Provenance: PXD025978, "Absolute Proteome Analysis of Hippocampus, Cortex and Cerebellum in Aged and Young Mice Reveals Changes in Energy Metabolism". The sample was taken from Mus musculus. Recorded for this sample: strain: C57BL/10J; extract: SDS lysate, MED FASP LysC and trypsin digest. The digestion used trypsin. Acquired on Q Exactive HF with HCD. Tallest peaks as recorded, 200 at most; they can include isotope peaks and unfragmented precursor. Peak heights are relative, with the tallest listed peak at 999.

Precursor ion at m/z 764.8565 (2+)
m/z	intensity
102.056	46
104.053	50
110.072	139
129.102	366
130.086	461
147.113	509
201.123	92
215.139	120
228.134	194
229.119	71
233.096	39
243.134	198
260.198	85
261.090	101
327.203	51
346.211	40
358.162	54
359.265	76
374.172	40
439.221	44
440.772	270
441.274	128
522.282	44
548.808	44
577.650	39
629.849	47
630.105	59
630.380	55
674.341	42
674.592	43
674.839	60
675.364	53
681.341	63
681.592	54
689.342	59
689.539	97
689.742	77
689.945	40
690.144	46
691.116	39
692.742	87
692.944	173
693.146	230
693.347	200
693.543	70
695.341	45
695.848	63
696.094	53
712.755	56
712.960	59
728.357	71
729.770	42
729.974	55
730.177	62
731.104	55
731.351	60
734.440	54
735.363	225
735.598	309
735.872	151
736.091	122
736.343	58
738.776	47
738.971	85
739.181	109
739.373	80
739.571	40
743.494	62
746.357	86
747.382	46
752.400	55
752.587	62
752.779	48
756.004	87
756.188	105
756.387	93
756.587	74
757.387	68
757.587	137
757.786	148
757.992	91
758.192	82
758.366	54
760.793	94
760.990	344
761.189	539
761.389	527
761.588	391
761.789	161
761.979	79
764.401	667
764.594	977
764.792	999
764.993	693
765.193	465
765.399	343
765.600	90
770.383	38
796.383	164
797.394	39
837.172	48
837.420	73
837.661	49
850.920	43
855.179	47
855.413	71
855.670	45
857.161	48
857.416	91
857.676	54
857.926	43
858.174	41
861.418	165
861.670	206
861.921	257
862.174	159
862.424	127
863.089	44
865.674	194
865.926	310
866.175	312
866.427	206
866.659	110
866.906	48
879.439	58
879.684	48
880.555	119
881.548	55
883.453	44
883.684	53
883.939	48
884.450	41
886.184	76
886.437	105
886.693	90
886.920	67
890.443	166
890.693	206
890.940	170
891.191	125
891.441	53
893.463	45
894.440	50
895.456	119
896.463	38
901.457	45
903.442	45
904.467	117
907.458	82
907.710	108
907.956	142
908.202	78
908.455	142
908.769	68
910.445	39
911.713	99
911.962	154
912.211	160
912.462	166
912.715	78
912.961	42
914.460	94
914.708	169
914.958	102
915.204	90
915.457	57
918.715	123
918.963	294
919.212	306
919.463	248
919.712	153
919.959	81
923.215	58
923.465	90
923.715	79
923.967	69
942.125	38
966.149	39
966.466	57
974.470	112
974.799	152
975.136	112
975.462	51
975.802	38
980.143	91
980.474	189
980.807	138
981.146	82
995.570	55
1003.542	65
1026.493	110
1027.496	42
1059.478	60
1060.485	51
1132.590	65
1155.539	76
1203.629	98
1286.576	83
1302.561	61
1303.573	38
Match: LEMEMVTQQYEK
How sure: probable
Modified residues: none; Formula: C65H105N15O23S2; Share of listed intensity explained: 10%; Bond coverage: 8 of 11; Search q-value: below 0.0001; Protein: Transmembrane protein 266 (Tmem266, Q8BZB3); Position in protein: 225-236; Neutral mass: 1527.698 Da; Stretches of unproven order: L1-E2, Y10-E11
Matched peaks:
y1 +K	147.113
y3 +YE	439.221
y5 +QQ	695.341
y6 +T	796.383
y7 +V	895.456
y8 +M	1026.493
y9 +E	1155.539
y10 +M	1286.576
b2 +LE	243.134
b3 +M	374.172
y1-18	129.102
y1-17	130.086
a2	215.139
Imm-E	102.056
Imm-M	104.053
y7 13C	896.463
y8 13C	1027.496
Further peaks fit a co-eluting peptide: LNVAEVTQSEIAQK (2+, m/z 765.41): b2 228.134, b3 327.203, y3 346.211, y6 675.364, y9 1003.542, y10 1132.590, y11 1203.629